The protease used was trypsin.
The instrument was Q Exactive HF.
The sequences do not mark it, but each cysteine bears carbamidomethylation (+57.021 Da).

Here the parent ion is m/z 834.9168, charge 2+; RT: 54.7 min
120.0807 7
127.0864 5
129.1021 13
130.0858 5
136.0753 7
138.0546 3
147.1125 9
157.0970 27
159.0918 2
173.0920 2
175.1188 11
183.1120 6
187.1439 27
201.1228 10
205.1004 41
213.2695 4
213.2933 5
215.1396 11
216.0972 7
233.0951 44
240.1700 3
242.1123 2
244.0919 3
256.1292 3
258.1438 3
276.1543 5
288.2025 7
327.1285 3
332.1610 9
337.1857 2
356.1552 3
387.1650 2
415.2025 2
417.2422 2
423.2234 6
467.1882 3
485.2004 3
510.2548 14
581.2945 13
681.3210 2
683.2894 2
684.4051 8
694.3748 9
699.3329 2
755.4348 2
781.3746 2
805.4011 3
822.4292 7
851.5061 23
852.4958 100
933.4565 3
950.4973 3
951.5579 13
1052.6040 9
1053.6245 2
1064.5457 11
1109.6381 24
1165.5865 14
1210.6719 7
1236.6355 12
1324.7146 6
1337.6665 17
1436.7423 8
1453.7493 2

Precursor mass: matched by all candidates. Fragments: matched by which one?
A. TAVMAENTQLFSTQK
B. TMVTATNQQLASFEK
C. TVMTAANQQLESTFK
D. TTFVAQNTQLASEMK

B fits best. Compare the matched b and y ions: 3 for A, 15 for B, 6 for C and 1 for D.

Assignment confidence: 99%
What each peak is: y1 (147.1125), y2 (276.1543), y3 (423.2234), y4 (510.2548), y5 (581.2945), y6 (694.3748), y7 (822.4292), y8 (950.4973), y9 (1064.5457), y10 (1165.5865), y11 (1236.6355), y12 (1337.6665), y13 (1436.7423), b2 (233.0951), b3 (332.1610), y1-H2O (129.1021), y1-NH3 (130.0858), y2-H2O (258.1438), y7-NH3 (805.4011), y8-NH3 (933.4565), b4-H2O (415.2025), a2 (205.1004), imm. F (120.0807)